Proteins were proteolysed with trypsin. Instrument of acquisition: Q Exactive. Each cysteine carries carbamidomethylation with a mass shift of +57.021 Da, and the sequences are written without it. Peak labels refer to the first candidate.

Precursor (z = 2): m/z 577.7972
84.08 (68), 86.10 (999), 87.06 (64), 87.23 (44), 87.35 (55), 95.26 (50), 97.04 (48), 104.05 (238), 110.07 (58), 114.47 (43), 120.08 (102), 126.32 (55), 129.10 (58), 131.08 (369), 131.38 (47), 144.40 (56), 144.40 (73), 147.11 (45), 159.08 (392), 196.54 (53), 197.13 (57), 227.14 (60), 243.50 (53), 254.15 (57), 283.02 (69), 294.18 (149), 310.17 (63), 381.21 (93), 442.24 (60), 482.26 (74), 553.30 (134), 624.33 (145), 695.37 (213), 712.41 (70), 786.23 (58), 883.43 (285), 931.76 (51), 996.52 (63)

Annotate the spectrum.
147.11 y1 +K, 294.18 y2 +F, 381.21 y3 +S, 482.26 y4 +T, 553.30 y5 +A, 624.33 y6 +A, 695.37 y7 +A, 883.43 y9 +GM, 996.52 y10 +L, 159.08 b2 +SA, 129.10 y1-18, 254.15 b3-18, 131.08 a2, 84.08 K-17 immonium, 86.10 L/I immonium, 104.05 M immonium, 120.08 F immonium

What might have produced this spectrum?
SALGMAAATSFK
How sure: confident

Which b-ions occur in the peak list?
b2.

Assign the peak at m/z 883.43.
m/z 883.43 is due to y9, that is, the last 9 residues (GMAAATSFK), charge 1+.

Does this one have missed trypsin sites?
Zero missed sites.

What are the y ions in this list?
y1, y2, y3, y4, y5, y6, y7, y9 and y10.